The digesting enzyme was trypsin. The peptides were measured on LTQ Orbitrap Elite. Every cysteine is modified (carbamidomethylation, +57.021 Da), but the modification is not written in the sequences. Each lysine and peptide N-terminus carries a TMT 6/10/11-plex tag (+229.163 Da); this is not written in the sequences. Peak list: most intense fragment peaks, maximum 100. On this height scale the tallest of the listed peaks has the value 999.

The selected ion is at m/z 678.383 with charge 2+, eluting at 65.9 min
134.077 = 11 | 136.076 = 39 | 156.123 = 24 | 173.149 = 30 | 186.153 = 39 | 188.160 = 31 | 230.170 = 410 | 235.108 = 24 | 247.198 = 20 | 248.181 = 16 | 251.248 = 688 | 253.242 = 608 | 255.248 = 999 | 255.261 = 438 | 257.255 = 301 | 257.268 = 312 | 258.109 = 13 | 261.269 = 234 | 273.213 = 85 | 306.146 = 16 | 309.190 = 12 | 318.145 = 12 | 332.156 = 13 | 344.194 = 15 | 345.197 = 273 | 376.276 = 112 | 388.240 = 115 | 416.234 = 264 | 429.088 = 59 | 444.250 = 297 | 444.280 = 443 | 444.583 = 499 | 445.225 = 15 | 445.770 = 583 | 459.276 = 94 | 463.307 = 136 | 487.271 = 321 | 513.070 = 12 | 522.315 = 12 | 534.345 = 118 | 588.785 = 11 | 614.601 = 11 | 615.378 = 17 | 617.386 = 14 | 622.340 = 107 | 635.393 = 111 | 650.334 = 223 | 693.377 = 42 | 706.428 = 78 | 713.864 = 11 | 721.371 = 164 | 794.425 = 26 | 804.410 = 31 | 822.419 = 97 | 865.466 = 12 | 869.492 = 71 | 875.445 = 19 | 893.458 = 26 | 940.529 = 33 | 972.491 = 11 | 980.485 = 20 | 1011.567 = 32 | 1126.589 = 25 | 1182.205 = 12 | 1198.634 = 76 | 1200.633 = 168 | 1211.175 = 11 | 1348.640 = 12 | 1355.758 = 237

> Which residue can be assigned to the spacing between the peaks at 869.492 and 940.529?
The separation is 71.037, consistent with alanine (A) at residue mass 71.037.

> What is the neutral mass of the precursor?
1354.751 Da, found by subtracting 1.00728 from the m/z and multiplying the difference by 2.

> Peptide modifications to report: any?
The answer is no.

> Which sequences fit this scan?
DAAYATASK - very high, 99%

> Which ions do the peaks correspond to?
ion	m/z
whole tag	230.170
b_3+	487.271
b_1+	345.197
b_2+	416.234
precursor+	1355.758
b_4+	650.334
b_5+	721.371
y_2+	463.307
y_3+	534.345
a_2+	388.240
y_1+	376.276
y_4+	635.393
a_4+	622.340
b_6+	822.419
a_3+	459.276
y_5+	706.428
y_6+	869.492
a_5+	693.377
imm(Y)	136.076
y_7+	940.529
y_8+	1011.567
b_6-H2O+	804.410
a_6+	794.425
b_7+	893.458
b_8+	980.485
b_7-H2O+	875.445
AAY internal	306.146
y_4-H2O+	617.386
a_7+	865.466

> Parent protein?
Enoyl-CoA hydratase domain-containing protein 3, mitochondrial (A0A3Q2DQE2), residues 252 to 260.